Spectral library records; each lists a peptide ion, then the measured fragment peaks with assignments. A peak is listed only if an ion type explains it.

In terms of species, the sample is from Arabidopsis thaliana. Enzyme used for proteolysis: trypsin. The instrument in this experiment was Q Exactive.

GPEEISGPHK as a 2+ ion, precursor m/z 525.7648
147.112 39 y1
155.081 93 b2
284.123 53 b3
356.143 22 int PEE
413.164 47 b4
438.244 46 y4
517.255 41 parent-NH3++
638.361 80 y6
767.405 78 y7
878.434 51 y8-H2O
896.449 100 y8
Confidence in the match: 0.99

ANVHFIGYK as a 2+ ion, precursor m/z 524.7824
147.113 39 y1
158.090 9 a2
169.060 18 b2-NH3
186.087 85 b2
237.134 9 int VH
268.130 15 b3-NH3
285.133 10 int HF
310.178 14 y2
367.196 36 y3
382.707 45 y6++
394.220 13 a4
422.215 23 b4
432.238 26 y7++
480.285 21 y4
516.276 14 parent-NH3++
569.285 29 b5
627.349 60 y5
682.365 15 b6
739.393 22 b7
764.409 100 y6
863.479 30 y7
Confidence in the match: 0.99

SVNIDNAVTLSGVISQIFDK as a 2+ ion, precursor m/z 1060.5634
187.109 5 b2
262.145 7 y2
301.148 27 b3
343.160 9 int NID
391.190 10 y3-H2O
409.205 15 y3
643.308 13 b6
696.325 14 b7-H2O
697.312 21 b7-NH3
714.337 20 b7
737.374 33 y6
796.373 23 b8-NH3
813.400 18 b8
850.455 12 y7
1006.555 24 y9
1093.578 51 y10
1206.662 21 y11
1307.703 100 y12
1406.781 41 y13
Confidence in the match: 0.99

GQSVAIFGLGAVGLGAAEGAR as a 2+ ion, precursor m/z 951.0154
175.118 4 y1
186.086 8 b2
228.133 4 int GLG
240.133 3 int SVA-H2O
255.107 10 b3-H2O
258.143 6 int SVA
273.118 6 b3
299.170 3 int GLGA
303.178 7 y3
318.178 3 int IFG
354.176 10 b4-H2O
371.227 5 int SVAI
425.210 6 b5-H2O
443.223 5 b5
503.253 6 y5
528.311 4 a6
538.297 4 b6-H2O
556.305 8 b6
631.313 14 y7
703.376 3 b7
744.387 6 y8
801.415 47 y9
855.474 4 b9-H2O
873.476 4 b9
900.482 23 y10
912.485 3 b10-H2O
971.516 19 y11
1001.535 4 b11
1028.541 77 y12
1141.623 18 y13
1198.643 77 y14
1345.711 100 y15
1458.797 36 y16
1529.836 32 y17
Confidence in the match: 0.99

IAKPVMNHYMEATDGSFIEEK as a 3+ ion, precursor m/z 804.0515
147.112 2 y1
157.132 4 a2
185.128 4 b2
197.128 3 b4-NH3++
200.139 15 int AK
258.143 5 y2-H2O
261.087 1 int ME
276.155 6 y2
313.222 2 b3
387.186 5 y3-H2O
405.196 5 y3
442.209 2 int PVMN
446.246 8 b8++
518.280 3 y4
527.778 6 b9++
579.267 5 int PVMNH
593.293 2 b10++
657.815 4 b11++
693.335 5 b12++
754.422 2 b7
809.398 13 y7
828.853 3 y14++
885.891 2 y15++
891.482 3 b8
924.428 11 y8
951.403 6 y16++
1000.937 5 y17++
1025.473 14 y9
1040.449 16 y18-H2O++
1049.460 100 y18++
1096.506 11 y10
1113.507 12 y19++
1207.540 3 y11-H2O
1225.553 12 y11
1356.590 21 y12
1519.658 10 y13
Confidence in the match: 0.99